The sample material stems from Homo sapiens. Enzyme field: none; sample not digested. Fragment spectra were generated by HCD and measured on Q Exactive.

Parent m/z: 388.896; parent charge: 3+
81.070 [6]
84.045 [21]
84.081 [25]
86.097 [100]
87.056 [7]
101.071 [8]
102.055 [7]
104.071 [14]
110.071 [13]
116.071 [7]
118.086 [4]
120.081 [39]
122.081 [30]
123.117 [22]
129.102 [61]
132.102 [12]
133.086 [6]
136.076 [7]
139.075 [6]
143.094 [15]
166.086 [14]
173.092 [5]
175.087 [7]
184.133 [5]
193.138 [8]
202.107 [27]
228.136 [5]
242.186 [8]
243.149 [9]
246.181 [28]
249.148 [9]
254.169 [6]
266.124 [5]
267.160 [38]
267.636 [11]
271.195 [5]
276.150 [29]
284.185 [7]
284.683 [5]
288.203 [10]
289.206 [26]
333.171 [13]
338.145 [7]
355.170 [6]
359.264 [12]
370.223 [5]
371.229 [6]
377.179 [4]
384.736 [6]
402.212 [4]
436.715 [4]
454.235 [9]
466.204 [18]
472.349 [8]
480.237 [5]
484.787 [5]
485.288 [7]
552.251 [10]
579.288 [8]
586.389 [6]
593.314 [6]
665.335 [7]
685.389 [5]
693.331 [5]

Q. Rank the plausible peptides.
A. AEHQINLIKV (0.99)

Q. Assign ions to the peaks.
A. {"118.086": "y1+", "246.181": "y2+", "359.264": "y3+", "472.349": "y4+", "586.389": "y5+", "338.145": "b3+", "466.204": "b4+", "579.288": "b5+", "693.331": "b6+", "173.092": "a2+", "665.335": "a6+", "84.045": "imm. E-H2O", "84.081": "imm. K-NH3", "86.097": "imm. L/I", "87.056": "imm. N", "101.071": "imm. Q", "102.055": "imm. E", "110.071": "imm. H"}

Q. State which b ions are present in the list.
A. b3, b4, b5 and b6.

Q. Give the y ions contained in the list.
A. y1, y2, y3, y4 and y5.